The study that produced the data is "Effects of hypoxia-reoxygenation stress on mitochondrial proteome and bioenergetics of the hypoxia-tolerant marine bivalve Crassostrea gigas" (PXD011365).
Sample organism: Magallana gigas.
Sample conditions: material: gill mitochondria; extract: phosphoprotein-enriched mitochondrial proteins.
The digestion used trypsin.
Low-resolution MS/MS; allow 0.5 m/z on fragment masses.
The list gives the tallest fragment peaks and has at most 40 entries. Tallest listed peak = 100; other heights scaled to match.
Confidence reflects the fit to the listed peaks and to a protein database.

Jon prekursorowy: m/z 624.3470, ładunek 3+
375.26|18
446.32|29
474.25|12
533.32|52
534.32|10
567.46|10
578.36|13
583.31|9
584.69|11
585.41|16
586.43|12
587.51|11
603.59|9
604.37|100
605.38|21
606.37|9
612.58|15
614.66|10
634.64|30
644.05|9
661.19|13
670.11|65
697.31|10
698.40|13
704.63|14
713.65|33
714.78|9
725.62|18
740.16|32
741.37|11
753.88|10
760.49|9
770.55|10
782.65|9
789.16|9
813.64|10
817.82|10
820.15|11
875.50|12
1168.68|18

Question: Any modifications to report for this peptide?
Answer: None.

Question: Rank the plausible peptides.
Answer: LTLSGLLNALDGVASAEAR
Certainty: confident
Other candidates: nothing close

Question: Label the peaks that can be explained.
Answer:
604.37 y6
670.11 b14^2+
533.32 y5
713.65 b15^2+
740.16 b16-H2O^2+
634.64 b13^2+
446.32 y4
605.38 y6 M+1
375.26 y3
1168.68 b12
585.41 b6
704.63 b15-H2O^2+
578.36 y12-H2O^2+
698.40 b7
875.50 y9
820.15 y17-H2O^2+
567.46 b6-H2O
534.32 y5 M+1
813.64 b17^2+
760.49 y8
644.05 y13^2+